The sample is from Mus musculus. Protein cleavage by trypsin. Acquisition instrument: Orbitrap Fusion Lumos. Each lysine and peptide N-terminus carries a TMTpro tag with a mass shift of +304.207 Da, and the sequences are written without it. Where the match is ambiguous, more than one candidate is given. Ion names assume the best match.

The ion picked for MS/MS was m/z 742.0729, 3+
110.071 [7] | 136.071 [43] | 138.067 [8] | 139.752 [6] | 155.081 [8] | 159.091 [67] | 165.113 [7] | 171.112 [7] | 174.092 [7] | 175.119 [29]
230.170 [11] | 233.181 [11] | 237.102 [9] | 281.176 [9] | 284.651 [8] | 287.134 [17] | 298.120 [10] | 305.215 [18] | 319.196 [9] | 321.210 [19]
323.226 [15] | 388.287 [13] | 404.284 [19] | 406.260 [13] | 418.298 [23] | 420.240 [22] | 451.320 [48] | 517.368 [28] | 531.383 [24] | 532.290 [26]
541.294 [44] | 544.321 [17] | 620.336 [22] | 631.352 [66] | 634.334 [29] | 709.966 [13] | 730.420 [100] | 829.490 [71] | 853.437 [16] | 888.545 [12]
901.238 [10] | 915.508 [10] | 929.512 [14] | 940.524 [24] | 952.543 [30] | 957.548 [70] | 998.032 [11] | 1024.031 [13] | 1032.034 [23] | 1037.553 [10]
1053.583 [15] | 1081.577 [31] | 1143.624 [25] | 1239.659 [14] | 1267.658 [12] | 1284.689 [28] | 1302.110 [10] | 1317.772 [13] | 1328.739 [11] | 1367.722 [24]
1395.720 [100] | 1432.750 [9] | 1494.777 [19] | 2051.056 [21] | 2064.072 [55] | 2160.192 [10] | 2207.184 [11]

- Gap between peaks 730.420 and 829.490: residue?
  A difference of 99.070 is observed; it matches valine (V), residue mass 99.068.

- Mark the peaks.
  159.091 [immonium W], 171.112 [AV internal], 175.119 [y1], 287.134 [SQA internal], 305.215 [intact tag], 532.290 [b7-H2O++], 541.294 [b7++], 544.321 [y5], 631.352 [y6], 634.334 [b8++], 730.420 [y7], 829.490 [y8], 940.524 [y9-NH3], 957.548 [y9], 1053.583 [a7], 1081.577 [b7], 1143.624 [y10], 1239.659 [a8], 1267.658 [b8], 1367.722 [a9], 1395.720 [b9], 1432.750 [y13], 1494.777 [b10]

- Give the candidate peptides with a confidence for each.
  RETTSTTWQVVSQAVAR 99%

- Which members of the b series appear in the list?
  b7, b8, b9 and b10.